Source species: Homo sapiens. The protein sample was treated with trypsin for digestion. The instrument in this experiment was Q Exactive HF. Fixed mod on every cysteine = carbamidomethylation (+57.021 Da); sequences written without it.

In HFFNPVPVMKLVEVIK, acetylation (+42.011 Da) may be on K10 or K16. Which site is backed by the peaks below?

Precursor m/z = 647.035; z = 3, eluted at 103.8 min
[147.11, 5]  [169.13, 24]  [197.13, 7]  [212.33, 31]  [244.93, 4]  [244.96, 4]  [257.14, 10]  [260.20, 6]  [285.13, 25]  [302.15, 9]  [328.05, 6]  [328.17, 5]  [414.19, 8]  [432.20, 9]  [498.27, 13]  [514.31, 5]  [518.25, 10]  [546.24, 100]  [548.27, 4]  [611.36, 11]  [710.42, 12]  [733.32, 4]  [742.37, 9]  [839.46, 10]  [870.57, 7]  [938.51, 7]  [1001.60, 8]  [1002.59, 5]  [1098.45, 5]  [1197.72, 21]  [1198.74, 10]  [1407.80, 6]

The modification sits at K10, so the peptide is HFFNPVPVMK[+42.0106]LVEVIK. Checked against y1 at 147.11 and y2 at 260.20: K10 fits, no fit for K16.

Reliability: 99%
Peak identities: 546.24 [b4]; 285.13 [b2]; 169.13 [int(PV-CO)]; 1197.72 [y10]; 498.27 [int(PVMK[+42.0106])]; 611.36 [int(PVMK[+42.0106]L)]; 257.14 [a2]; 518.25 [a4]; 302.15 [int(MK[+42.0106])]; 742.37 [b6]; 432.20 [b3]; 1001.60 [y8]; 414.19 [b3-H2O]; 197.13 [int(PV)]; 870.57 [y7]; 260.20 [y2]; 328.17 [int(PVM)]; 147.11 [y1]